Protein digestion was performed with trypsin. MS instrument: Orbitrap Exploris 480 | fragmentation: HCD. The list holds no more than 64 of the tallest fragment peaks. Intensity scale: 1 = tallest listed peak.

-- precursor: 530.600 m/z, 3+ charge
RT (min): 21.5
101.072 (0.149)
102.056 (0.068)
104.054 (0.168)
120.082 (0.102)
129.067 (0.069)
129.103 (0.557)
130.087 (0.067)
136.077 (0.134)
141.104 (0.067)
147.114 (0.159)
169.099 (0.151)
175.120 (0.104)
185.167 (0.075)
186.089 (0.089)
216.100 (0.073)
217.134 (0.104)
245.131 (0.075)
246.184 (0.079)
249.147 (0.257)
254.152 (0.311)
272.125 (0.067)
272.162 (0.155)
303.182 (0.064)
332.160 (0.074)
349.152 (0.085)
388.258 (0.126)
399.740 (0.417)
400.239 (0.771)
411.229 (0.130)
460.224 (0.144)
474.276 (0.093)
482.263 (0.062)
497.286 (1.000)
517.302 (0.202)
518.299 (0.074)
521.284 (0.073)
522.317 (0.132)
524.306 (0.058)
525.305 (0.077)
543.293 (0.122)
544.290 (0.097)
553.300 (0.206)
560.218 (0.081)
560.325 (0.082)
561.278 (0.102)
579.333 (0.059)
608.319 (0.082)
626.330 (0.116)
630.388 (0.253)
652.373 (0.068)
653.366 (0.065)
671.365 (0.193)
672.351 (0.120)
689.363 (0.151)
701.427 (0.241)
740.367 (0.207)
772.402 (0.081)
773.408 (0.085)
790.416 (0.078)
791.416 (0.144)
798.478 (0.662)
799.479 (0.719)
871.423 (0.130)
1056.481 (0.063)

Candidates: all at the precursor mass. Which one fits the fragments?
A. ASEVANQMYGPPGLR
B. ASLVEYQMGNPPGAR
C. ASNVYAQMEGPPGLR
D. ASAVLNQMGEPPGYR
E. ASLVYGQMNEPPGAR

E fits best.

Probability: 99%
Peak annotations:
- 101.072: immonium Q
- 102.056: immonium E
- 104.054: immonium M
- 136.077: immonium Y
- 175.120: y1
- 249.147: y5++
- 254.152: b3-H2O
- 272.162: b3
- 303.182: y3
- 349.152: int YGQ
- 400.239: y4
- 497.286: y5
- 608.319: y6-H2O
- 626.330: y6
- 740.367: y7
- 871.423: y8
- 1056.481: y10
Likely interfering peptide: KTPFSQTPAIEAAVK (3+), giving y1 147.114, y2 246.184, y4 388.258, b4 474.276, y5 517.302, y6 630.388, b6 689.363, y7 701.427, b7 790.416, y8 798.478